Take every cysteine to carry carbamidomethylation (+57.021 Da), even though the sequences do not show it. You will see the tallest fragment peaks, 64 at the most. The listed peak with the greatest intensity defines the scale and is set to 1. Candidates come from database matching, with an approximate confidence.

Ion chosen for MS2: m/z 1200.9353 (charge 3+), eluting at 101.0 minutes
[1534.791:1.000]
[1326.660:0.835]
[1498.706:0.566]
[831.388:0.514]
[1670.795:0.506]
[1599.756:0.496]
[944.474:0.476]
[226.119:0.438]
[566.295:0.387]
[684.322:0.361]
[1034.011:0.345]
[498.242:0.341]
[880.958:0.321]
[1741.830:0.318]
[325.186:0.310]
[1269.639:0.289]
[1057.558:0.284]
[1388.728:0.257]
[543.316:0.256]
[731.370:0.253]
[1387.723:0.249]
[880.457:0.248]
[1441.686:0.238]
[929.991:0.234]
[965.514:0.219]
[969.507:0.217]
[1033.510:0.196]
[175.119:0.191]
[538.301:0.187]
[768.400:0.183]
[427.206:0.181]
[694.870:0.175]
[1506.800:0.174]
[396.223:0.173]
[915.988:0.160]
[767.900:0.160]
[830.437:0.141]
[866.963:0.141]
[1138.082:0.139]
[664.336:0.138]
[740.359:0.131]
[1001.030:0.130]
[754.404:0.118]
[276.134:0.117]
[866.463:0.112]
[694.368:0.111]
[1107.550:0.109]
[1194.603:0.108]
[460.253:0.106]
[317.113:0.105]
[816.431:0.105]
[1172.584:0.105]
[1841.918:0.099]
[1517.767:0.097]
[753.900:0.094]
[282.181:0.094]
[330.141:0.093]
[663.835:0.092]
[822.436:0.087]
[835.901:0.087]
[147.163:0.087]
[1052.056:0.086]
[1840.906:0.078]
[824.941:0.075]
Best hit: not identified
Precursor neutral mass: 3599.784 Da

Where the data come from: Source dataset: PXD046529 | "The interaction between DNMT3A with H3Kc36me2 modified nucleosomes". The sample derives from Homo sapiens. DNMT3A1(1-427):H3Kc36me2 nucleosome complex cross-linked with EDC/sulfo-NHS, high-MW SDS-PAGE bands excised, trypsin digested, StageTip desalted; EASY-Spray 50 cm C18 nanoLC, Orbitrap Fusion Lumos, DDA, HCD, high/high acquisition. Conditions of this sample: material: recombinant DNMT3A1 (1-427) in complex with H3Kc36me2 nucleosomes; treatment: EDC/sulfo-NHS cross-linking; extract: gel bands above DNMT3A1 1-427, tryptic digest. The enzyme used for digestion was trypsin. The instrument was Orbitrap Fusion Lumos.